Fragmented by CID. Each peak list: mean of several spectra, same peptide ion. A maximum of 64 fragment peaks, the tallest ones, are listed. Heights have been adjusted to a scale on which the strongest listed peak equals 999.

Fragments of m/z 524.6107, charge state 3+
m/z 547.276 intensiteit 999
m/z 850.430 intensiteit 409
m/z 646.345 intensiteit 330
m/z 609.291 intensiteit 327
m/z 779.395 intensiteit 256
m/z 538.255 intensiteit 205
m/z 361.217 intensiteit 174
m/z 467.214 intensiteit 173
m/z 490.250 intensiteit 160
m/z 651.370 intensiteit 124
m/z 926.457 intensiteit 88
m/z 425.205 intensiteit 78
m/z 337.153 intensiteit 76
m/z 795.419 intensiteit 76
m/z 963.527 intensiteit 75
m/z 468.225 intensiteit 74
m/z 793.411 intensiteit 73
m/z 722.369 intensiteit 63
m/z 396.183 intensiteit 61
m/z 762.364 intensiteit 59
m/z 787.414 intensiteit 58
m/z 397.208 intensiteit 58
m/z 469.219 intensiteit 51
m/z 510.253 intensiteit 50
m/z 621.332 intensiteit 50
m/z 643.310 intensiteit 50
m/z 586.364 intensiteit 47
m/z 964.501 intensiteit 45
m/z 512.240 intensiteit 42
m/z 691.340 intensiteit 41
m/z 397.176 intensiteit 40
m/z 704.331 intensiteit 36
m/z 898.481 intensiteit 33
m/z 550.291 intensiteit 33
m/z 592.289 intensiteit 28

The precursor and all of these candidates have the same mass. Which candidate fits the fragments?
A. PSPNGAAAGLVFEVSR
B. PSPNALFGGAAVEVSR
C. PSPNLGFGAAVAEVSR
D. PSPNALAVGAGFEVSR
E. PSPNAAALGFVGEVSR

Select E (PSPNAAALGFVGEVSR).

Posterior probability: 0.99
Fragment matches: 547.276 (y5); 850.430 (y8); 646.345 (y6); 609.291 (b7); 779.395 (b9); 538.255 (b6); 361.217 (y3); 467.214 (b5); 490.250 (y4); 926.457 (b10); 425.205 (int. PNAAA); 468.225 (b5+i); 793.411 (y7); 722.369 (b8); 396.183 (b4); 762.364 (b9-NH3); 397.208 (y7^2); 510.253 (a6)